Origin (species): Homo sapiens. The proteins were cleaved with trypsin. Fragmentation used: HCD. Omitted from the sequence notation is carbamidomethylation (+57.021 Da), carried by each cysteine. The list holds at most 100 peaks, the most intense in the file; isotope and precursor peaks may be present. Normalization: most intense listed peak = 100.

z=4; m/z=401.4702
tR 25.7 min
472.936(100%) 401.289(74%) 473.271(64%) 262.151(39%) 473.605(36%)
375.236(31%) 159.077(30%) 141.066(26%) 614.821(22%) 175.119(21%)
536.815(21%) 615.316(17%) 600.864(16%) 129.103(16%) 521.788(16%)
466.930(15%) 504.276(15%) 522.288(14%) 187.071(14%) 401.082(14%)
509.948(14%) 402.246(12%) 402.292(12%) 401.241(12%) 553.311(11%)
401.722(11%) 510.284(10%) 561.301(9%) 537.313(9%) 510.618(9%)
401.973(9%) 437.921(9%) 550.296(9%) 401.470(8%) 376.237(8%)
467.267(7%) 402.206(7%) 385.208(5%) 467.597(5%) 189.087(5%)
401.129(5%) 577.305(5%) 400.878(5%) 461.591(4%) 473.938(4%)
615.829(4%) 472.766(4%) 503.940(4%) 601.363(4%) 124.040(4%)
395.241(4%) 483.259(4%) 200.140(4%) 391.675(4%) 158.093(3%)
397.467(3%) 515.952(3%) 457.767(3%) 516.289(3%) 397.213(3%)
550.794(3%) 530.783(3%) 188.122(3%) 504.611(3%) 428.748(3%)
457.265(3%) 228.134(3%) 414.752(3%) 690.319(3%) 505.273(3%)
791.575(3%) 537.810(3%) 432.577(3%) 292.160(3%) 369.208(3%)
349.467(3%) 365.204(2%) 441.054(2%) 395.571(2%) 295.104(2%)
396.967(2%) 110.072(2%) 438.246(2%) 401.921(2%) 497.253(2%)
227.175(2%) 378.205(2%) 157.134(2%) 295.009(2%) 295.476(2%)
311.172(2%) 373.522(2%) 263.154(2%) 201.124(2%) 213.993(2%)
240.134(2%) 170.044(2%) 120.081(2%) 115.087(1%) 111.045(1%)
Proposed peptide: GESEKKRNLGELSR (99%)
Modifications: none
Molecular formula: C65H115N23O24
Calculated monoisotopic mass: 1601.8485 Da
Precursor error: +2.0 ppm
Precursor neutral mass: 1601.852 Da
Fragment assignments: y1 (175.119); y2 (262.151); y3 (375.236); y3 2+ (188.122); y4 (504.276); y5 (561.301); y8 2+ (472.766); y9 2+ (536.815); y10 2+ (600.864); y12 3+ (472.936); y13 3+ (515.952); b2 (187.071); b9 2+ (521.788); b10 2+ (550.296); b11 2+ (614.821); y1-NH3 (158.093); a2 (159.077); precursor-H2O 4+ (396.967); precursor-NH3 4+ (397.213); precursor 4+ (401.470); internal NL-CO (200.140); internal LS (201.124); internal NL (228.134); internal SEKK (473.271); y2 isotope (263.154); y3 isotope (376.237); precursor-NH3 4+ isotope (397.467); precursor 4+ isotope (401.722); precursor 4+ 2nd isotope (401.973); y13 3+ isotope (516.289); b9 2+ isotope (522.288); y9 2+ isotope (537.313); y9 2+ 2nd isotope (537.810); b10 2+ isotope (550.794); y10 2+ isotope (601.363)